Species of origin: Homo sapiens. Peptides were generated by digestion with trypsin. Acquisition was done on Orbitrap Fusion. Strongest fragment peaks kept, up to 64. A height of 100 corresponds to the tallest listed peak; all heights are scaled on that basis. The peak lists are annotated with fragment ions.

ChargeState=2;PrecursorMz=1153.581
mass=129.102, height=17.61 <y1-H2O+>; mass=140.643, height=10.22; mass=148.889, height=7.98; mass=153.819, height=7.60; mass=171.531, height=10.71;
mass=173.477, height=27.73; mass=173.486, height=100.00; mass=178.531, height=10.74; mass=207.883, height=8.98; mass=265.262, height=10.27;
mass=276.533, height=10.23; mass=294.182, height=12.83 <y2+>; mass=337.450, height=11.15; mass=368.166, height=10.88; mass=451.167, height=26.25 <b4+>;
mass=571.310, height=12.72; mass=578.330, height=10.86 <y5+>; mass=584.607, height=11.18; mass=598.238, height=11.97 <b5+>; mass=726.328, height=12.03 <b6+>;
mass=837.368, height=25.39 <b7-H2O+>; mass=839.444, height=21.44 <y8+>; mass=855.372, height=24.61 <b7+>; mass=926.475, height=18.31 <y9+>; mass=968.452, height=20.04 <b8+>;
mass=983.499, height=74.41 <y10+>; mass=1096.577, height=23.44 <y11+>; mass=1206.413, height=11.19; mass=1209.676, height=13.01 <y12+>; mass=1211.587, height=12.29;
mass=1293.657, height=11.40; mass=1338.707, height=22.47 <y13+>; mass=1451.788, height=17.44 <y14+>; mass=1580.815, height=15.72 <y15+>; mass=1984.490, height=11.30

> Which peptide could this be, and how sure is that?
#1 FGMDFKEIELIGSGGFGQVFK | 0.99

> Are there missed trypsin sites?
1 left uncut: after K6.

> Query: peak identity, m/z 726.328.
m/z 726.328 = b6+; the first 6 residues (FGMDFK), charge 1+.

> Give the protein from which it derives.
Interferon-induced, double-stranded RNA-activated protein kinase (EIF2AK2, P19525), residues 263 to 283.

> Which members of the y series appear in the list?
y2, y5, y8, y9, y10, y11, y12, y13, y14 and y15.